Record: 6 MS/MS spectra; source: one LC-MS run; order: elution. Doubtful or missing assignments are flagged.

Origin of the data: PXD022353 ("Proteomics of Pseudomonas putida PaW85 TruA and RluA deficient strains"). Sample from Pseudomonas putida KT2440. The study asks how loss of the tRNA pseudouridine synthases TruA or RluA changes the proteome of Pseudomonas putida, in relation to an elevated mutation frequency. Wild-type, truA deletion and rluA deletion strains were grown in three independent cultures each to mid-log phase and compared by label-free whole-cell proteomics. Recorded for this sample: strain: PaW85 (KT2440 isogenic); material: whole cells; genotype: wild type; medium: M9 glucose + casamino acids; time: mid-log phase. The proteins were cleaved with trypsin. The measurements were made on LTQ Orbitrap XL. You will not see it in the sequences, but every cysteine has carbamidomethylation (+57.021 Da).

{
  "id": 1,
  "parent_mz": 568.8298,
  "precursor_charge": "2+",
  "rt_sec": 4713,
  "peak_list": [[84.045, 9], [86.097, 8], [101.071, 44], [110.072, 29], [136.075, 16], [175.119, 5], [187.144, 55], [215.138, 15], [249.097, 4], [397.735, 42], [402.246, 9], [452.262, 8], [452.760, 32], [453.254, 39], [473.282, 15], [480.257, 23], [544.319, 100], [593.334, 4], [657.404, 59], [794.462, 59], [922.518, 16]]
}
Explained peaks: y1+ +R (175.12) | y4+ +GIG (402.25) | y5+ +A (473.28) | y6+ +A (544.32) | y7+ +I (657.40) | y8+ +H (794.46) | y8++ (397.74) | y9+ +Q (922.52) | b2+ +TL (215.14) | b4+ +QH (480.26) | b5+ +I (593.33) | y9-NH3++ (453.25) | a2+ (187.14) | a4+ (452.26) | imm Q-NH3 (84.05) | imm L/I (86.10) | imm Q (101.07) | imm H (110.07)
Peptide: TLQHIAAGIGR
ID confidence: 99%
Modifications: none
Matched intensity: 91%
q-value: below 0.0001
Organism: Pseudomonas putida

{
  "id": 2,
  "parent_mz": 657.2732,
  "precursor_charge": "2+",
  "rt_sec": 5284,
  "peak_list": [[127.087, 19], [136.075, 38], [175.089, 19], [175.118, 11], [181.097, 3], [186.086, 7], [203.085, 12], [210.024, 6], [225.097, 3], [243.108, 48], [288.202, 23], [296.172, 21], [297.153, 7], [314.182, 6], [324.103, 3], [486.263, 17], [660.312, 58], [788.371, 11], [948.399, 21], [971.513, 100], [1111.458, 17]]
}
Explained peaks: y1+ +R (175.12) | y2+ +L (288.20) | y5+ +PCD (660.31) | y6+ +Q (788.37) | y7+ +C (948.40) | y8+ +Y (1111.46) | b2+ +AM (203.09) | a2+ (175.09) | int(YC) (324.10) | imm Y (136.08)
Peptide: AMYCQPCDLR
ID confidence: 99%
Modifications: only the fixed ones
Matched intensity: 47%
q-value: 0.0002
Organism: Pseudomonas putida

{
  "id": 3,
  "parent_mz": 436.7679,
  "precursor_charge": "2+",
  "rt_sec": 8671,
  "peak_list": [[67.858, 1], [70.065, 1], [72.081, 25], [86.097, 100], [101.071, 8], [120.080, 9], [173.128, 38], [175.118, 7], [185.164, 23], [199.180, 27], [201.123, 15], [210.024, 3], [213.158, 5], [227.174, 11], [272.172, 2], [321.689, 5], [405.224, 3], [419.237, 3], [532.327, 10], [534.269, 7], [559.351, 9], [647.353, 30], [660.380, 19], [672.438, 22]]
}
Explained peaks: y1+ +R (175.12) | y2+ +P (272.17) | y3+ +F (419.24) | y4+ +L (532.33) | y5+ +Q (660.38) | b2+ +VL (213.16) | a2+ (185.16) | imm P (70.07) | imm V (72.08) | imm L/I (86.10) | imm Q (101.07) | imm F (120.08)
Peptide: VLQLFPR
ID confidence: 90%
Modifications: none
Matched intensity: 55%
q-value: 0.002
Organism: Pseudomonas putida

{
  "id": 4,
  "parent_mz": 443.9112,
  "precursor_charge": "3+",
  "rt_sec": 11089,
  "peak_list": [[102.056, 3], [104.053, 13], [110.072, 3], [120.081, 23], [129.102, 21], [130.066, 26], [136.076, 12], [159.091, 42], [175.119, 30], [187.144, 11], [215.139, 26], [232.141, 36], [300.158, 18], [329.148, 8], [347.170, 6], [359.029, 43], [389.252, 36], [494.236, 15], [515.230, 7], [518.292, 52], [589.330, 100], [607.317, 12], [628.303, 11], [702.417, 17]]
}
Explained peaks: y1+ +R (175.12) | y3+ +TI (389.25) | y4+ +E (518.29) | y5+ +A (589.33) | y6+ +L (702.42) | b3+ +IEG (300.16) | b6+ +AAW (628.30) | a2+ (215.14) | int(EGAA) (329.15) | imm E (102.06) | imm W (159.09)
Peptide: IEGAAWLAETIR
ID confidence: 70%
Alternative assignments: LEGAAWLAETIR (30%)
I/L variants: identical fragment masses.

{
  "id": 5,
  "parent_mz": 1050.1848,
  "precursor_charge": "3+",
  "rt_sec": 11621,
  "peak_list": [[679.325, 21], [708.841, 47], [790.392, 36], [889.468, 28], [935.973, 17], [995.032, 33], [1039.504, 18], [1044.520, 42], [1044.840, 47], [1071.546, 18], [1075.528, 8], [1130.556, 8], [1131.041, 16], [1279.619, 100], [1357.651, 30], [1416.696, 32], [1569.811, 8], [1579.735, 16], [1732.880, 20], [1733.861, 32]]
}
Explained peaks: y8+ (790.39) | y9+ +V (889.47) | y11+ +AD (1075.53) | y13+ +GF (1279.62) | y14+ +H (1416.70) | y14++ (708.84) | y15+ +Y (1579.74) | y20++ (1039.50) | b10+ (1071.55) | b13+ +GND (1357.65) | b13++ (679.33) | b15+ +IV (1569.81) | b16+ +Y (1732.88) | b21++ (1130.56) | precursor-NH3+++ (1044.52)
Peptide: RFPAVNASIDGNDIVYHGFADVGVAVSSDR
ID confidence: 90%
Modifications: none
Matched intensity: 75%
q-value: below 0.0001
Organism: Pseudomonas putida

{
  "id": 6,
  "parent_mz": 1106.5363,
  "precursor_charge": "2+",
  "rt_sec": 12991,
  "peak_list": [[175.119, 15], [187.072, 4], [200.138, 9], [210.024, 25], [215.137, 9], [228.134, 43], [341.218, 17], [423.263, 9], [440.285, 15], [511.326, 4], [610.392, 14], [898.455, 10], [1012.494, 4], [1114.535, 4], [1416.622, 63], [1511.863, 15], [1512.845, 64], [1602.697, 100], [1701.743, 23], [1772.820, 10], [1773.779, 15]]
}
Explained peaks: y8+ (898.46) | y9+ +N (1012.49) | y13+ (1416.62) | y14+ +W (1602.70) | y15+ +V (1701.74) | y16+ +A (1772.82) | b2+ +QV (228.13) | b3+ +L (341.22) | b4+ +V (440.29) | b5+ +A (511.33) | b6+ +V (610.39) | b4-NH3+ (423.26) | a2+ (200.14)
Peptide: QVLVAVWGMESNFGQFQGSK
ID confidence: 90%
Modifications: none
Matched intensity: 68%
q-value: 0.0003
Organism: Pseudomonas putida